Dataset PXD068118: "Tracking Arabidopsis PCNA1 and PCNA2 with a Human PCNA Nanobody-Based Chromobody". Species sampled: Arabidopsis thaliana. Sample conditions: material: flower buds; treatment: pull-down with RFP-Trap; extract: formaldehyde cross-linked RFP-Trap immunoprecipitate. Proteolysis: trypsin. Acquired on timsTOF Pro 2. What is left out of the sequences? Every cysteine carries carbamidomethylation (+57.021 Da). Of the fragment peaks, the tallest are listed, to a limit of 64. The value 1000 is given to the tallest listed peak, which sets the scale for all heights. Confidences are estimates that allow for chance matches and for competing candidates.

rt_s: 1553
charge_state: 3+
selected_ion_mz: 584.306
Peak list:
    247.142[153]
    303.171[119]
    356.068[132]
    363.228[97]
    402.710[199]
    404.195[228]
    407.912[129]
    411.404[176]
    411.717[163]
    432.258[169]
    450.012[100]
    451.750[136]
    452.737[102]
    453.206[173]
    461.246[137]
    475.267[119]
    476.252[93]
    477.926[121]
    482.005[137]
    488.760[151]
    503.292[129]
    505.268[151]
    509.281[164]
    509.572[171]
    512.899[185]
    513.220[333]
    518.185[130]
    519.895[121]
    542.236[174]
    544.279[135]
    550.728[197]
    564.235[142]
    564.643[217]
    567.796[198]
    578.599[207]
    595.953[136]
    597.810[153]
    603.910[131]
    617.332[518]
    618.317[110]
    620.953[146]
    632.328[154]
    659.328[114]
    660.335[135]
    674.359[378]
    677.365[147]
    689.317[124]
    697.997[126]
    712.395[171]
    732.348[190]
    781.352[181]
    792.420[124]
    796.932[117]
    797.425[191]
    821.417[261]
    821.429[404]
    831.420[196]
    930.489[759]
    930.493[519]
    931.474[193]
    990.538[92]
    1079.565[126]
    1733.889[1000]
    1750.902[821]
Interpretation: SASSKPSSVVFGNAAVSR [0.90]
Elemental formula: C74H123N23O26
Calculated monoisotopic mass: 1749.9010 Da
Cleavages seen: 8 of 17
Measured neutral mass: 1749.896 Da
Order not fixed by the main ion series: S1-A2, S3-S8, A15-R18
Labelled peaks: 402.710 y8-NH3++, 432.258 y4+, 451.750 y9-H2O++, 503.292 y5+, 567.796 b12++, 617.332 y6+, 660.335 b14++, 674.359 y7+, 732.348 b8+, 796.932 y16++, 821.429 y8+, 831.420 b9+, 930.489 b10+, 1750.902 p+